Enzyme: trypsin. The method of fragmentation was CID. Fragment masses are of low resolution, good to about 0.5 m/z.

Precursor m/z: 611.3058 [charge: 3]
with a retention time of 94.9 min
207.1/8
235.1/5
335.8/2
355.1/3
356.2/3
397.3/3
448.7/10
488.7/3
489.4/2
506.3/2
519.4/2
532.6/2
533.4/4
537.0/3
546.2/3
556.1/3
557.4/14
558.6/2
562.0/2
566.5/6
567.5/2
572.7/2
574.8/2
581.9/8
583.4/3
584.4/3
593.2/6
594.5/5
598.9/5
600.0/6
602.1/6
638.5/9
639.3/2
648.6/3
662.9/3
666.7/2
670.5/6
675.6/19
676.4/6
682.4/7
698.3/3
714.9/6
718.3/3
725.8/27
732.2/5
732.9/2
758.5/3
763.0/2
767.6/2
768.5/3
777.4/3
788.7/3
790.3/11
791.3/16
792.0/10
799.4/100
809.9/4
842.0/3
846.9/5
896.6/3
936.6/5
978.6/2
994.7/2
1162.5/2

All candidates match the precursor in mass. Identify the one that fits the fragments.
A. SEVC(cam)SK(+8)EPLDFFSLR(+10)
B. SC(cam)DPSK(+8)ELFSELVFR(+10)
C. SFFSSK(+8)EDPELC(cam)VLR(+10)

C, SFFSSK(+8)EDPELC(cam)VLR(+10). Totals of matched b and y ions: 6 for A, 1 for B and 18 for C.

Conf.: 0.99
Peak identities: 397.3: y3; 448.7: y7^2; 557.4: y4; 558.6: y4 M+1; 581.9: b10^2; 638.5: b11^2; 670.5: y5; 725.8: y12^2; 791.3: y13-NH3^2; 799.4: y6 or y13^2; 896.6: y7; 936.6: b8; 1162.5: b10